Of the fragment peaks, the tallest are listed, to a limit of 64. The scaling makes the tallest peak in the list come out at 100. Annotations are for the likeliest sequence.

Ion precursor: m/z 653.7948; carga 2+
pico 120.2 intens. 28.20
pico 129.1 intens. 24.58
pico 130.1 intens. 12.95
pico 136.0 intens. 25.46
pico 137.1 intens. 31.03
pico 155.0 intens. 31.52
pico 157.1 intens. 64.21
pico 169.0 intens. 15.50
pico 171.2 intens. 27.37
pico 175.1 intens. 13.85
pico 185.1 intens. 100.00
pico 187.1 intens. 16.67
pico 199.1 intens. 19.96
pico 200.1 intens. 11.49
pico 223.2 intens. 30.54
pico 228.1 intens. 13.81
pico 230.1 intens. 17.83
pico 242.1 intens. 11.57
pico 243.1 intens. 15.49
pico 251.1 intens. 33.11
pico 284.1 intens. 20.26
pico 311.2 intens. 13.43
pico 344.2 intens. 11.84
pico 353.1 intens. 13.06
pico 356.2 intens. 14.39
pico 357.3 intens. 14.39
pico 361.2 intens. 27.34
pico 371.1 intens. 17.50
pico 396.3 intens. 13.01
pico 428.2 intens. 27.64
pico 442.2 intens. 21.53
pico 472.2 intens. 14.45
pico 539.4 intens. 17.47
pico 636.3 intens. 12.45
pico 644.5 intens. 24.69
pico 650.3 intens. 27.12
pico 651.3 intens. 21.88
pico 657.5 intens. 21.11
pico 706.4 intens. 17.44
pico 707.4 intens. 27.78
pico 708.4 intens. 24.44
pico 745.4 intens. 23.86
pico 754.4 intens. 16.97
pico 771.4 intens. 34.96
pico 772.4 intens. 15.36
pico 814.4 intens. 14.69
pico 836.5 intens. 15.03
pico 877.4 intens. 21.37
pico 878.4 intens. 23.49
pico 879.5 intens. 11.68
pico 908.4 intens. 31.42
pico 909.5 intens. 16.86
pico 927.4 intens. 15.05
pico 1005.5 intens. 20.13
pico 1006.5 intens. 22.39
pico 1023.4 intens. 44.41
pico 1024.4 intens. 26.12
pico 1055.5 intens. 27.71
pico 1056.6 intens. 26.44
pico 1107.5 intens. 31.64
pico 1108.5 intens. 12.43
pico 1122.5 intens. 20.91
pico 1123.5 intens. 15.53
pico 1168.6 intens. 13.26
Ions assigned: 771.4 y6; 251.1 y2-NH3; 155.0 y1; 137.1 y1-H2O; 120.2 Imm-F; 428.2 y3; 361.2 a4; 650.3 b6; 657.5 y5; 284.1 b3-H2O; 1005.5 y8; 371.1 b4-H2O; 539.4 y4-NH3; 754.4 y6-NH3; 187.1 b2; 169.0 b2-H2O; 772.4 y6 isotope
Potential peptides:
  EGDSFNTQC(+57.02)LK(+8.01) - very strong
Mods: carbamidomethylation on C9 and a heavy SILAC label on K11 | Formula: C47[13C]6H83N13[15N]2O21S | Calculated monoisotopic mass: 1305.5751 Da | Error: -0.0 ppm | Bond coverage: 6 of 10 | Protein match: Trafficking protein particle complex subunit 12 (TRAPPC12, Q8WVT3) | Species: Homo sapiens | Observed mass: 1305.575 Da | Residues the ladder does not order: E1-G2, S4-F5, T7-Q8, C9-L10

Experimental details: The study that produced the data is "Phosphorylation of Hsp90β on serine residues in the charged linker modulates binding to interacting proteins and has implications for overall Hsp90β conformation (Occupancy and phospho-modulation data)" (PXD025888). In terms of species, the sample is from Homo sapiens. The spectra were recorded on Orbitrap Fusion. Fragments were measured at unit resolution, so match them within 0.5 m/z.